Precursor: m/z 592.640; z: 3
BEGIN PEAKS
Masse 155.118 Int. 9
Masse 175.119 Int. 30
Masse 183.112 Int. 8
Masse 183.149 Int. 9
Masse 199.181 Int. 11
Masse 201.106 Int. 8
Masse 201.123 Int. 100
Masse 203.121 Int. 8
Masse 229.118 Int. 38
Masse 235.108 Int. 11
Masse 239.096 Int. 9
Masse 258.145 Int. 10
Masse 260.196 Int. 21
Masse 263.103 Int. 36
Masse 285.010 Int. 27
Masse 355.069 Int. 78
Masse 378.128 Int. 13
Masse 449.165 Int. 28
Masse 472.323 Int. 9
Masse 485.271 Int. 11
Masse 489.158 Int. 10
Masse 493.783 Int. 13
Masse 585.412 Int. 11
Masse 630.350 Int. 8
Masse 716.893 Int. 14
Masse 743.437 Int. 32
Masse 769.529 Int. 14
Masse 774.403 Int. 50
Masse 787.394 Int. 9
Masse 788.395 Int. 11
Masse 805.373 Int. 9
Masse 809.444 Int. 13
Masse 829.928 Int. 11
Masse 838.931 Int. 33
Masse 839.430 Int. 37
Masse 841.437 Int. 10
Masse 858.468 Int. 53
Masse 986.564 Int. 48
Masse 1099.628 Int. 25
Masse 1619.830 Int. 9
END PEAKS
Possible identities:
1. VEDFDALKDIQNQLK [high, 90%]
Modified residues: none
Formula: C78H126N20O27
Explained intensity: 66%
Backbone bonds with an ion: 9 of 14
Taxon: Homo sapiens
Neutral mass: 1774.898 Da
Assignments: y2 (260.20); y5 (630.35); y6 (743.44); y7 (858.47); y8 (986.56); y8²⁺ (493.78); y9 (1099.63); y12²⁺ (716.89); y13²⁺ (774.40); y14²⁺ (838.93); b2 (229.12); y4-NH3 (485.27); y7-NH3 (841.44); y14-H2O²⁺ (829.93); a2 (201.12); DF-CO internal (235.11); DF internal (263.10); DFD internal (378.13); DFDA internal (449.17); y14²⁺+i (839.43)

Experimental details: The sample was sourced from Homo sapiens. Recorded for this sample: material: monocyte culture supernatant (secretome); method: SDS-PAGE in-gel digest, nanoLC-MS/MS Q Exactive HCD, label-free. Proteins were subjected to digestion with trypsin. Method used for fragmentation: HCD.